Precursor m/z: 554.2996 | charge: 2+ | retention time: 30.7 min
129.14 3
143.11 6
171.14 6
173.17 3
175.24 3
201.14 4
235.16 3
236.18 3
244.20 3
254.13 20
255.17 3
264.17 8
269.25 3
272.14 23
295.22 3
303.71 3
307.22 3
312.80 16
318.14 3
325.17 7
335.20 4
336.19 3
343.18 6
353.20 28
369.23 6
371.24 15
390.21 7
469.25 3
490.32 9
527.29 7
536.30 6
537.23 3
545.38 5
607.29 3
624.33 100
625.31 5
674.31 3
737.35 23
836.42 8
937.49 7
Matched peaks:
175.24	y1+ +R
390.21	y4+ +GTG
527.29	y5+ +H
264.17	y5++
624.33	y6+ +P
312.80	y6++
737.35	y7+ +L
369.23	y7++
836.42	y8+ +V
937.49	y9+ +T
469.25	y9++
171.14	b2+ +[Acetyl]-GA
272.14	b3+ +T
371.24	b4+ +V
607.29	y6-NH3+
254.13	b3-H2O+
353.20	b4-H2O+
143.11	a2+
244.20	a3+
343.18	a4+
545.38	parent-H2O++
625.31	y6+ iso1
Possible sequences:
  [Acetyl]-GATVLPHGTGR (0.85)
Error: +1.3 ppm; Share of listed intensity explained: 82%; Backbone bonds with an ion: 7 of 10; Neutral mass: 1106.585 Da; Order not shown by the fragments: G1-A2, G8-G10

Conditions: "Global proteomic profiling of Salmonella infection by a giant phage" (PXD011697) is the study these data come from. This one is from Salmonella phage SPN3US. The protease used was trypsin. Instrument for these spectra: Orbitrap Fusion Lumos. Fragments were measured at unit resolution, so match them within 0.5 m/z.